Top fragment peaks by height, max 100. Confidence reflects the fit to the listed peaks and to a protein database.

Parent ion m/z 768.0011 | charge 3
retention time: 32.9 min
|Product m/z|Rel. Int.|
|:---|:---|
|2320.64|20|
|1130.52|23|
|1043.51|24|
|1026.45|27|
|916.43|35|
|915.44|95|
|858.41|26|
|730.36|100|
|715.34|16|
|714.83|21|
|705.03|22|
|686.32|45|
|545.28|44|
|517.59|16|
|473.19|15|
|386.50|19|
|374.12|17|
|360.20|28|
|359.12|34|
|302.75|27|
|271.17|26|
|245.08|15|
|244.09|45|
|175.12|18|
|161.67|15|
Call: DQDEEVASGPGSSQGQGQGQGGAR (prob. 99%)
Mods: none
Formula: C88H140N32O41
Share of listed intensity explained: 67%
Bonds covered: 12 of 23
Protein's organism: Chlamydomonas reinhardtii
What each peak is:
730.36	y8
915.44	y10
686.32	y15^2
244.09	b2
545.28	y6
359.12	b3
360.20	y4
858.41	y9
1043.51	y11
1130.52	y12
714.83	y16^2
175.12	y1
473.19	internal DEEV

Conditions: The sample was sourced from Chlamydomonas reinhardtii. Cell lysis, protein N-termini and lysines butyrylated with light (wild type) or heavy 13C4 (mutant) NHS-butyrate, 1:1 mixing, ArgC-like trypsin digestion, SCX N-terminal peptide enrichment, methionine oxidation; nanoLC C18, Q Exactive HF DDA top-8. The sample: material: cells; extract: N-terminal peptides enriched by strong cation exchange; mix: wild type (light label) and metacaspase mutant (heavy label). Enzymatic digestion was performed using trypsin. Instrument: Q Exactive HF; fragmentation: HCD.